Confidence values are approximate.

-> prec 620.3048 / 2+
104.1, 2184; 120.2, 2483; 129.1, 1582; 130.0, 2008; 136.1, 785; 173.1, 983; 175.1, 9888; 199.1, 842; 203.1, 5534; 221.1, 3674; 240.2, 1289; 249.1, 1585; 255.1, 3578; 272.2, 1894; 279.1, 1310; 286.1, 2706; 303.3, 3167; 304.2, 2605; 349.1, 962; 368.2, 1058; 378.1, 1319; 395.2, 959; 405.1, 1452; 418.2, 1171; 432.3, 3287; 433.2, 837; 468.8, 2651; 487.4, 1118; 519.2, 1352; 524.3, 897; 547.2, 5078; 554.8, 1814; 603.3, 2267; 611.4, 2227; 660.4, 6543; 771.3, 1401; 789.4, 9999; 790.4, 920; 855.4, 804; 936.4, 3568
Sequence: MATFEIDEKR
Reliability: confident, 99%
Lower-ranked matches: none
Chemical formula: C53H86N14O18S
Share of listed intensity explained: 62%
Backbone bonds with an ion: 8 of 9
Order not shown by the fragments: K9-R10
Identified fragments: 120.2 is F immonium, 175.1 is a2 or y1, 203.1 is b2, 286.1 is b3-H2O, 303.3 is y2, 395.2 is y6 2+, 432.3 is y3, 468.8 is y7 2+, 519.2 is y8 2+, 547.2 is y4, 554.8 is y9 2+, 611.4 is precursor-H2O 2+, 660.4 is y5, 789.4 is y6, 790.4 is y6 isotope, 936.4 is y7

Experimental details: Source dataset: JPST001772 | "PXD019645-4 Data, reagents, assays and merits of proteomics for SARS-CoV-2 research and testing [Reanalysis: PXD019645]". Spectral libraries for DIA and PRM assays of viral proteins were also generated. The digest was prepared with trypsin. What were the spectra measured on? Orbitrap Fusion Lumos. Fragment m/z values are accurate only to about 0.5.